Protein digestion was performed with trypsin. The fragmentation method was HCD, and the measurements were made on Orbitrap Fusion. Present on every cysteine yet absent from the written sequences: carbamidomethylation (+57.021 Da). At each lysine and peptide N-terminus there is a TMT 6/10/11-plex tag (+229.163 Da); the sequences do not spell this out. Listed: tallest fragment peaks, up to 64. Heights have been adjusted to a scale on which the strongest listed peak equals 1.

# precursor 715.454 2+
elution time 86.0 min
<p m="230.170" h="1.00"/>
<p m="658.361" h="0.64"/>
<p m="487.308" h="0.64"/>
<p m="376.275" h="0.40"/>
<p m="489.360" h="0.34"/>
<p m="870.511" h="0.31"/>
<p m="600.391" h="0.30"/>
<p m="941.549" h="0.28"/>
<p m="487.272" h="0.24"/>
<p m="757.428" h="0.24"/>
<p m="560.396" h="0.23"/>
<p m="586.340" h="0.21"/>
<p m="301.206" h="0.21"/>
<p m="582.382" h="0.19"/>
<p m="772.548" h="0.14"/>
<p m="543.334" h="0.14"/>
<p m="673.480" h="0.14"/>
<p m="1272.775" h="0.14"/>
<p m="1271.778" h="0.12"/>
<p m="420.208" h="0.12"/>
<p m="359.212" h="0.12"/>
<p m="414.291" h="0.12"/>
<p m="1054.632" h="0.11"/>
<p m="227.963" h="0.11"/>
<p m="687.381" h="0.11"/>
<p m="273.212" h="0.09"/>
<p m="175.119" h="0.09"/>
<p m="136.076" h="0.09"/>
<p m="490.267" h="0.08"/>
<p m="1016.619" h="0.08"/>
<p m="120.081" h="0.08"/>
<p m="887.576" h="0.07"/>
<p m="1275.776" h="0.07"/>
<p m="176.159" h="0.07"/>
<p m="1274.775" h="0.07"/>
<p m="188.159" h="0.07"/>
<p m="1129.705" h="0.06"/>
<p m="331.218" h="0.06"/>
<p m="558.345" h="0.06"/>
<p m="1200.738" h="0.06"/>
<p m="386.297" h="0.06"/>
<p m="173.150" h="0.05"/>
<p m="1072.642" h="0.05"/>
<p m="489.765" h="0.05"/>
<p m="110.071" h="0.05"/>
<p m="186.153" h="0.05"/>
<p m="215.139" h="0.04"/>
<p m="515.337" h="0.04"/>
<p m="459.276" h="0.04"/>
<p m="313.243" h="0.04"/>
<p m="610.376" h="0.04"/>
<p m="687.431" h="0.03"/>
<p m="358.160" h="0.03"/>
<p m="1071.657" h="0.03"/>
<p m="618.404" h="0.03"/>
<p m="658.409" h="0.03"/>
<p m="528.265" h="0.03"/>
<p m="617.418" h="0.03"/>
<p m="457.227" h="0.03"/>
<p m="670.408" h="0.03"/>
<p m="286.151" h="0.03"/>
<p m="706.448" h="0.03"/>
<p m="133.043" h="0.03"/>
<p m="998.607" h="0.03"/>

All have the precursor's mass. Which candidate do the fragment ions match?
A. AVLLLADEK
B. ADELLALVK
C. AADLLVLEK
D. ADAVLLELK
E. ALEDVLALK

It's E: ALEDVLALK. Ion matches (b and y): 5 for A, 6 for B, 6 for C, 9 for D and 16 for E.

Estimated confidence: 99%
Ion assignments: tag ion at 230.170; b4 at 658.361; y1 at 376.275; y2 at 489.360; b6 at 870.511; b7 at 941.549; b5 at 757.428; y3 at 560.396; b1 at 301.206; y5 at 772.548; b3 at 543.334; y4 at 673.480; b2 at 414.291; b8 at 1054.632; a1 at 273.212; y7 at 1016.619; y6 at 887.576; y8 at 1129.705; a2 at 386.297; a3 at 515.337; LED internal at 358.160; LEDV internal at 457.227; p-H2O²⁺ at 706.448; y7-H2O at 998.607